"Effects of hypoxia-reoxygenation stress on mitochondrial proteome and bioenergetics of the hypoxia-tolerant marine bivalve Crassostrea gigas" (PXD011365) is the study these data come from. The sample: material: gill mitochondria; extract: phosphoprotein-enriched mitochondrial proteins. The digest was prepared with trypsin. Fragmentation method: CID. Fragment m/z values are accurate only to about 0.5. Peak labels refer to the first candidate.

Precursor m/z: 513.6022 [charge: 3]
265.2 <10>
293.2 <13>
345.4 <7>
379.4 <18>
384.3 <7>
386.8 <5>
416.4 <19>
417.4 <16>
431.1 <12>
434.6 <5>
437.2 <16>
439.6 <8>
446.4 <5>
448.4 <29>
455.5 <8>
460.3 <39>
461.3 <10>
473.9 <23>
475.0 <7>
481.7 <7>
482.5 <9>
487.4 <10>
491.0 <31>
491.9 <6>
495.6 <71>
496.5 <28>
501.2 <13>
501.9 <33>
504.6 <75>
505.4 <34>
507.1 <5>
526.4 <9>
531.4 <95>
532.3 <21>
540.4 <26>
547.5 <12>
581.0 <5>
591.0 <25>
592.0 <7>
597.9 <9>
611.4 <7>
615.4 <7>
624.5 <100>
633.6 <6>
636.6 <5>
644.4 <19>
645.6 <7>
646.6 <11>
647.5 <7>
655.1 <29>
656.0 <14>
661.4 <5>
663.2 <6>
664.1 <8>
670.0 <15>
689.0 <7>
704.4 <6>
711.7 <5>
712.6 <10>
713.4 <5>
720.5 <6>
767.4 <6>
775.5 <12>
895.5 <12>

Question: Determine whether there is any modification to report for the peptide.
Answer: Modifications to report: none.

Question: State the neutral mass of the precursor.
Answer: Neutral mass: 1537.785 Da; formula: (m/z − 1.00728) × 3.

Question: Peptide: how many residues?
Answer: 15 residues in total.

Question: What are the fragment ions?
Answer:
  624.5 b13-H2O++
  531.4 y5
  504.6 b10++
  460.3 y4
  448.4 b9++
  540.4 b11++
  532.3 y5 13C
  644.4 y6
  670.0 y13++
  895.5 b9
  461.3 y4 13C
  597.9 b12++
  345.4 y3
  384.3 b8++
  645.6 y6 13C
  633.6 b13++
  767.4 b8
  720.5 y14++
  386.8 y7++

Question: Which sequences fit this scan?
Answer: VTGHLGSDQLADAVR
Chance of being right: 99%

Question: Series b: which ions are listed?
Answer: b8, b9, b10, b11, b12 and b13.

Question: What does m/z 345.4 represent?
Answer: m/z 345.4 is labelled y3, which refers to the last 3 residues (AVR), charge 1+.

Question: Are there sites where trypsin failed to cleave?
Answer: Zero.

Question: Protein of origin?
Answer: Malate dehydrogenase, mitochondrial (A0A8W8K8K1), residues 79 to 93 (shared; other genes: 3).